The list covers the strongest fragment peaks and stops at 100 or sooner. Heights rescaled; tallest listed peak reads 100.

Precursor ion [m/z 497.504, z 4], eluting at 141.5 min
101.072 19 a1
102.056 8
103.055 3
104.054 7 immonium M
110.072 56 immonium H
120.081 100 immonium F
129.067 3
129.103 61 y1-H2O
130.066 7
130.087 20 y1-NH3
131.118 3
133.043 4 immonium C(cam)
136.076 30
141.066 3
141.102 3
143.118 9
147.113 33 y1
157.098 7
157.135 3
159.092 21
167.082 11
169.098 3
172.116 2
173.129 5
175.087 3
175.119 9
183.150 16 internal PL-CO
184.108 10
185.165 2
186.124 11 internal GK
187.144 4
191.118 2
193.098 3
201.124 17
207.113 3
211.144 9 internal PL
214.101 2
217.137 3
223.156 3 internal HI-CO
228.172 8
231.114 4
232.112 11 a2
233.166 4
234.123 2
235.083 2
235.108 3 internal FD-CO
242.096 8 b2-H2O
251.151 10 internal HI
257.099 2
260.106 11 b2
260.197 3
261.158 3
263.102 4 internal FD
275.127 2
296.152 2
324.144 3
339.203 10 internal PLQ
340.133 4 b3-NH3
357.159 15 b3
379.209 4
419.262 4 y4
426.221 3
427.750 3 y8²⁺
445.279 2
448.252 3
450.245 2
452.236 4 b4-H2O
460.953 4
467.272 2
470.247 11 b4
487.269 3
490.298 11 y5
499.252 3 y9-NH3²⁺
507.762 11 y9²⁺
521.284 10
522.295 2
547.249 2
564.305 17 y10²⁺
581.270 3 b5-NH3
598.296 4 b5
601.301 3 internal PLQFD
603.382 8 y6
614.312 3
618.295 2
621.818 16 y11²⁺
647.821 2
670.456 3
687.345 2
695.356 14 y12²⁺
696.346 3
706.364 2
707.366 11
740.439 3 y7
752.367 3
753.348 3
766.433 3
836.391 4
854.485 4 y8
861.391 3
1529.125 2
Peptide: QMPLQFDLC(+57.02)NHIASGKK
Chance of being right: 0.99
Runners-up: none
Modifications: carbamidomethylation on C9
Calculated monoisotopic mass: 1985.9815 Da
Explained intensity: 64%
Bonds covered: 13 of 16
From protein: Zinc finger CCCH domain-containing protein 7A (ZC3H7A, Q8IWR0)

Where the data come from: This one is from Homo sapiens. Conditions of this sample: material: cells; extract: HLA class I bound peptides (immunoprecipitation); fraction: SCX fraction 3. Fragmentation | HCD.